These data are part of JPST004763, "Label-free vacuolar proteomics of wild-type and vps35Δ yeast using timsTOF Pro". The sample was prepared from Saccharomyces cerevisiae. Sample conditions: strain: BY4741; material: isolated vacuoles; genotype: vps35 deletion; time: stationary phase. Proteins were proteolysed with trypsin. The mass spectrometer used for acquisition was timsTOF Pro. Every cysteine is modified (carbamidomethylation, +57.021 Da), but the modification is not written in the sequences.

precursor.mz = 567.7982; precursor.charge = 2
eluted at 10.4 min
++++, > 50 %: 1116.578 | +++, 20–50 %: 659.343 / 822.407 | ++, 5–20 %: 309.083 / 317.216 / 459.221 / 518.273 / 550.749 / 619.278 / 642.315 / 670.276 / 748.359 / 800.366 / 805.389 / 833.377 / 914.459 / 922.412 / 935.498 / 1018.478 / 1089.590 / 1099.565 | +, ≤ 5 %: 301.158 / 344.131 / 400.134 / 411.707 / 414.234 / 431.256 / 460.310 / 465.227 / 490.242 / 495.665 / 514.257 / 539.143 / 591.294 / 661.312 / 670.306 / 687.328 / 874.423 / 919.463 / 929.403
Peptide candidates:
* QALYNNNLGK | 99%
Mods: none | Calculated monoisotopic mass: 1133.5829 Da | Mass error: -0.9 ppm | Matched intensity: 39% | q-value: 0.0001 | From protein: SWIRM domain-containing protein FUN19 (FUN19, P28003) | Position in protein: 225-234 | Species: Saccharomyces cerevisiae | Order not shown by the fragments: Q1-A2, L8-K10
Peak assignments: y7 = 822.41, y6 = 659.34, y8 = 935.50, b7-H2O = 800.37, y3 = 317.22, y7-NH3 = 805.39, y6-NH3 = 642.32, b4-NH3 = 459.22, y4 = 431.26, y7++ = 411.71, y4-NH3 = 414.23